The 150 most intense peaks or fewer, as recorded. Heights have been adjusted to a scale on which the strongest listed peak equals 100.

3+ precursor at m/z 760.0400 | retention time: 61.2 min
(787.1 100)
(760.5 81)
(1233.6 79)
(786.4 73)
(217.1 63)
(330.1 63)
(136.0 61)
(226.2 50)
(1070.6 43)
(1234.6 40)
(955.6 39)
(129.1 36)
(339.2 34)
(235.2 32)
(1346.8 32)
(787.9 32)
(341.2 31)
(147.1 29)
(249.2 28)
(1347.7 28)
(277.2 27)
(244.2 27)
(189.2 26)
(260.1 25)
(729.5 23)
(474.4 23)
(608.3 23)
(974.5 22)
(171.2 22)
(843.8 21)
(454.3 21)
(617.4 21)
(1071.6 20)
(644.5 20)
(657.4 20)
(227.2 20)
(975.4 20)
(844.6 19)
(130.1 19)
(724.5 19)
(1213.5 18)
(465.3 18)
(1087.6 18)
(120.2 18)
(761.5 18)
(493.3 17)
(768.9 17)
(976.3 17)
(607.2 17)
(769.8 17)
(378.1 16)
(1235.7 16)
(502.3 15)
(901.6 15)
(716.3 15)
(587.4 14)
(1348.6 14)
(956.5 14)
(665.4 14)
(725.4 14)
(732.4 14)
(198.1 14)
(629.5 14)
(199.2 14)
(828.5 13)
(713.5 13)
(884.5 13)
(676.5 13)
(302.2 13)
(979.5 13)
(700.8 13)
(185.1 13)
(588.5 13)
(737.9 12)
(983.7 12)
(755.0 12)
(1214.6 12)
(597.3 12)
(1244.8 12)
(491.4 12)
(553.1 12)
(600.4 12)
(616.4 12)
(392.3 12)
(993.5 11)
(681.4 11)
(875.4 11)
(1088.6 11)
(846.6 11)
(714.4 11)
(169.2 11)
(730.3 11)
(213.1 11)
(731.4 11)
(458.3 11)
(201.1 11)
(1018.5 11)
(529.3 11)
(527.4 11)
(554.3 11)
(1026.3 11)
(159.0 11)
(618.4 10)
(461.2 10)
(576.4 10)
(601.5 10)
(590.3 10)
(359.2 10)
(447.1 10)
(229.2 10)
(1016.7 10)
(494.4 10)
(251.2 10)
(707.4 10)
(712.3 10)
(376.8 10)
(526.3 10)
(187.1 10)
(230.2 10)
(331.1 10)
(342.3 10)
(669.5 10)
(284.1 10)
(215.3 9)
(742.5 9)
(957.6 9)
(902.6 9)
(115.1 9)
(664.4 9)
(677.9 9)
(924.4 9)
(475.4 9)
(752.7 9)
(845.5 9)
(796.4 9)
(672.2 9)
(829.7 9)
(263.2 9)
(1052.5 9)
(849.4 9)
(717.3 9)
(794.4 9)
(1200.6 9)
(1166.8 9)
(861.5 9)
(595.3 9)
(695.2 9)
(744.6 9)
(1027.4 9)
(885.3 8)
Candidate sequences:
1) TDIYVDPQLYDAC[+57.0215]HLDVIK (confidence 0.99)
Chemical formula: C102H156N24O33S; Calculated mass: 2277.0987 Da; Cleavages seen: 14 of 18; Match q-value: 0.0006; From protein: Golgi apparatus protein 1 (A0A913YS66); Stretches of unproven order: T1-D2, V5-P7, V17-I18
Fragment ions:
y1-H2O: 129.1
imm(Y): 136.0
y1: 147.1
a2: 189.2
b2: 217.1
a3: 302.2
b3: 330.1
y3: 359.2
y4: 474.4
y4 13C: 475.4
b4: 493.3
y5: 587.4
y10 2+: 617.4
b6 or y6-NH3: 707.4
y6: 724.5
y12 2+: 737.9
y13 2+ or b7-H2O: 786.4
b14 2+: 846.6
y7: 884.5
y7 13C: 885.3
y8: 955.6
y8 13C: 956.5
y9: 1070.6
y9 13C: 1071.6
y10: 1233.6
y10 13C: 1234.6
y11: 1346.8
y11 13C: 1347.7

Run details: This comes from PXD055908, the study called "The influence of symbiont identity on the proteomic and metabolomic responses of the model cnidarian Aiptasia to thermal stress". The sample derives from Exaiptasia diaphana. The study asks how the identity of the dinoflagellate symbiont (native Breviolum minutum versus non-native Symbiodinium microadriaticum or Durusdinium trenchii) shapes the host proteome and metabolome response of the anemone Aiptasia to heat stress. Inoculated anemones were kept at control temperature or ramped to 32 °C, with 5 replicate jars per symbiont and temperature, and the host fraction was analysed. Sample conditions: material: host tissue fraction (symbionts removed). Protein cleavage by trypsin. Fragmentation: HCD; instrument: Orbitrap Fusion Lumos. Fragment masses are of low resolution, good to about 0.5 m/z.